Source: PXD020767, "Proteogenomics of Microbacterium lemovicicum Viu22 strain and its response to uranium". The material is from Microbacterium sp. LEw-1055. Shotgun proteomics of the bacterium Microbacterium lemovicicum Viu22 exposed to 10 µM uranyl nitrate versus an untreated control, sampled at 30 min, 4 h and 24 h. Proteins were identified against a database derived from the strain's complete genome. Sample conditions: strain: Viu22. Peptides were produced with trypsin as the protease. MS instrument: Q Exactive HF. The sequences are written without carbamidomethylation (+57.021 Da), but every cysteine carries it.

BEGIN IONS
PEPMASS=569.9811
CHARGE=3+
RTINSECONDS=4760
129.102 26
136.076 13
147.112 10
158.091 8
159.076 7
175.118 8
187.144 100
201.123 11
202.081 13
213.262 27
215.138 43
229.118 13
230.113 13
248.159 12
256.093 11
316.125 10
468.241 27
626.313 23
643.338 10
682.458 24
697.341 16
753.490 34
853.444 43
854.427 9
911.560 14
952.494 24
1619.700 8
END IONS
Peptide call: TLISNNIVGVTQGYTK (99%)
Modified residues: none
Chemical formula: C75H126N20O25
Precursor error: +0.7 ppm
Intensity explained: 71%
Backbone bonds with an ion: 8 of 15
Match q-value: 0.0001
Observed mass: 1706.921 Da
Order not fixed by the main ion series: T1-L2, I3-N6, G9-V10, T11-Q12, G13-Y14
Fragment annotation: 129.102 is y1-18 | 136.076 is Y immonium | 147.112 is y1 | 187.144 is a2 | 201.123 is int. IS | 202.081 is int. SN | 215.138 is b2 | 230.113 is int. TQ | 248.159 is y2 | 316.125 is int. SNN | 468.241 is y4 | 626.313 is b6-17 | 643.338 is b6 | 697.341 is y6 | 853.444 is y8 | 952.494 is y9